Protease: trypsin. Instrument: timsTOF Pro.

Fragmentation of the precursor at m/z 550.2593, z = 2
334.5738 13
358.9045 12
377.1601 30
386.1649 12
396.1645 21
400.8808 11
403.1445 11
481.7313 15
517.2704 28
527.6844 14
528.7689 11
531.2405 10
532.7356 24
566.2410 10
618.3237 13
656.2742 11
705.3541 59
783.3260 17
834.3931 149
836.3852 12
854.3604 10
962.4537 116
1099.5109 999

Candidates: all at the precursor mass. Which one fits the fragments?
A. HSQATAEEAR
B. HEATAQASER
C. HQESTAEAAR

HQESTAEAAR, labeled C. The b and y ions that match come to 3 for A, 2 for B and 8 for C.

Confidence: confident, 99%
Peak labels: 377.1601 (b3-H2O) | 481.7313 (y9++) | 517.2704 (y5) | 618.3237 (y6) | 705.3541 (y7) | 783.3260 (b7) | 834.3931 (y8) | 854.3604 (b8) | 962.4537 (y9) | 1099.5109 (precursor)